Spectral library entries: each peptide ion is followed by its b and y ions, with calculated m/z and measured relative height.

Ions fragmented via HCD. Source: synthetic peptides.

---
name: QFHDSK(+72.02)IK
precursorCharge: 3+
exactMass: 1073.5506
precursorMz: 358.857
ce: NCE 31
mass: [130.602, 147.113, 230.660, 260.197, 264.614, 274.176, 331.690, 400.219, 413.193, 460.313, 464.730, 473.753, 547.345, 615.252, 662.372, 799.431, 815.368]
height: [40, 999, 13, 685, 13, 19, 2, 364, 28, 197, 35, 155, 233, 644, 303, 31, 3]
label: ["y2++", "y1", "y3++", "y2", "b4++", "y4++", "y5++", "y6++", "b3", "y3", "b7++", "y7++", "y4", "b5", "y5", "y6", "b6"]

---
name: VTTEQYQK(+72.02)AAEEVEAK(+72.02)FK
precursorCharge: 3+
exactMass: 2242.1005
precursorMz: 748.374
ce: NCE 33
mass: [147.113, 201.123, 294.181, 431.214, 494.297, 525.759, 526.269, 559.272, 561.277, 561.787, 565.334, 597.306, 694.377, 722.336, 793.445, 850.394, 922.488, 975.471, 1050.510, 1051.531, 1121.547, 1122.568, 1193.605, 1393.721]
height: [242, 417, 495, 98, 601, 467, 300, 204, 98, 83, 771, 32, 999, 247, 778, 599, 674, 29, 266, 781, 136, 757, 546, 100]
label: ["y1", "b2", "y2", "b4", "y3", "b8++", "y8++", "b5", "b9++", "y9++", "y4", "y10++", "y5", "b6", "y6", "b7", "y7", "b16++", "b8", "y8", "b9", "y9", "y10", "y11"]

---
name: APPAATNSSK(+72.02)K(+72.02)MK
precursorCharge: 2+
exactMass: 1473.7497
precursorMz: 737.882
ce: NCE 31
mass: [147.113, 169.097, 266.150, 278.153, 337.187, 408.224, 478.269, 509.272, 534.274, 605.311, 653.837, 678.385, 702.364, 710.347, 765.417, 797.379, 852.450, 966.492, 997.495, 1067.540, 1138.577, 1209.614, 1306.667]
height: [329, 741, 237, 65, 178, 100, 108, 11, 4, 13, 263, 66, 999, 3, 96, 3, 202, 125, 24, 158, 245, 142, 920]
label: ["y1", "b2", "b3", "y2", "b4", "b5", "y3", "b6", "y8++", "y10++", "y11++", "y4", "y12++", "b8", "y5", "b9", "y6", "y7", "b10", "y8", "y9", "y10", "y11"]

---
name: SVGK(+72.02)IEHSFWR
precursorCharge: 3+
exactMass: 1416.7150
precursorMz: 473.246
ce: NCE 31
mass: [175.119, 187.108, 244.129, 298.153, 343.690, 361.198, 366.682, 431.204, 487.746, 508.267, 529.269, 557.329, 587.804, 595.299, 616.315, 622.309, 665.849, 686.372, 732.358, 823.431, 861.400, 974.484, 1057.531, 1174.600]
height: [144, 345, 25, 2, 3, 74, 116, 49, 146, 87, 3, 3, 118, 263, 999, 1, 35, 5, 285, 1, 342, 254, 16, 1]
label: ["y1", "b2", "b3", "y4++", "b6++", "y2", "y5++", "y6++", "y7++", "y3", "b9++", "b5", "y8++", "y4", "y9++", "b10++", "y10++", "b6", "y5", "b7", "y6", "y7", "b9", "y8"]

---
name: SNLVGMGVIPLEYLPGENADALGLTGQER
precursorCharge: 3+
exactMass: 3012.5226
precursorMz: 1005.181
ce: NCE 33
mass: [175.119, 202.082, 245.124, 315.166, 414.235, 489.242, 590.289, 703.373, 760.395, 764.374, 873.479, 944.516, 1059.543, 1130.580, 1244.623, 1430.687, 1527.740]
height: [776, 413, 309, 510, 118, 180, 434, 186, 999, 149, 281, 363, 302, 191, 205, 225, 972]
label: ["y1", "b2", "y4++", "b3", "b4", "y4", "y5", "y6", "y7", "y15++", "y8", "y9", "y10", "y11", "y12", "y14", "y15"]

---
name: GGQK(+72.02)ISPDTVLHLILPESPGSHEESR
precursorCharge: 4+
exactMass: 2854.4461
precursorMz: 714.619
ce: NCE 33
mass: [115.050, 175.119, 243.109, 262.151, 329.149, 329.151, 372.667, 391.194, 401.178, 443.225, 449.704, 493.220, 511.287, 520.236, 556.309, 563.285, 606.268, 643.341, 657.295, 662.810, 738.378, 744.327, 767.389, 775.894, 801.349, 844.424, 898.401, 985.433, 1107.063, 1114.476, 1150.579, 1211.529, 1324.613, 1437.697]
height: [128, 311, 327, 368, 102, 102, 56, 102, 48, 605, 816, 418, 179, 97, 146, 68, 792, 55, 88, 161, 239, 78, 238, 70, 202, 159, 708, 331, 153, 105, 106, 999, 233, 172]
label: ["b2", "y1", "b3", "y2", "y9+++", "y5++", "y6++", "y3", "y7++", "b4", "y8++", "y9++", "b14+++", "y4", "b5", "y15+++", "y11++", "b6", "y5", "y12++", "y20+++", "y6", "y21+++", "y14++", "y7", "y15++", "y8", "y9", "y20++", "y10", "y21++", "y11", "y12", "y13"]